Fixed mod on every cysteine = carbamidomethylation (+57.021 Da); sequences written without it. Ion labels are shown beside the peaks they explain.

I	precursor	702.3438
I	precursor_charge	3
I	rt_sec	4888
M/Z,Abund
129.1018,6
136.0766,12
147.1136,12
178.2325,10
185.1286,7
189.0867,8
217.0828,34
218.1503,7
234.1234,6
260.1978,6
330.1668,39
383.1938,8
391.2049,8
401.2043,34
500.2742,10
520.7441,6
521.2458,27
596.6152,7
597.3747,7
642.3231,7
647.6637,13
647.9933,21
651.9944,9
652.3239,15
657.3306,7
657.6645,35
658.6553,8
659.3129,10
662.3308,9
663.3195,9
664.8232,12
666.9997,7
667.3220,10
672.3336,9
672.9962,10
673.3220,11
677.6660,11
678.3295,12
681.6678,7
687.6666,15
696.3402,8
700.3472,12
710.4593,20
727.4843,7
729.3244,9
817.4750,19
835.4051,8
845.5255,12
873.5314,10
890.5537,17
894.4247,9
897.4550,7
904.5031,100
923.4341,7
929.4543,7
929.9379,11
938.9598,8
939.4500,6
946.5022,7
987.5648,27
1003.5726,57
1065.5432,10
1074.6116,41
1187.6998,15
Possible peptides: no peptide assigned
Measured neutral mass: 2104.010 Da

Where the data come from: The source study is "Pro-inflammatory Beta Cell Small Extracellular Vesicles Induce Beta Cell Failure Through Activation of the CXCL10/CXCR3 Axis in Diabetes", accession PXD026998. Species of origin: Mus musculus. The sample: strain: MIN6; material: small extracellular vesicles from beta cells; treatment: pro-inflammatory cytokines. The protein sample was treated with trypsin for digestion. Tandem mass spectra were obtained on Orbitrap Fusion Lumos by means of HCD fragmentation.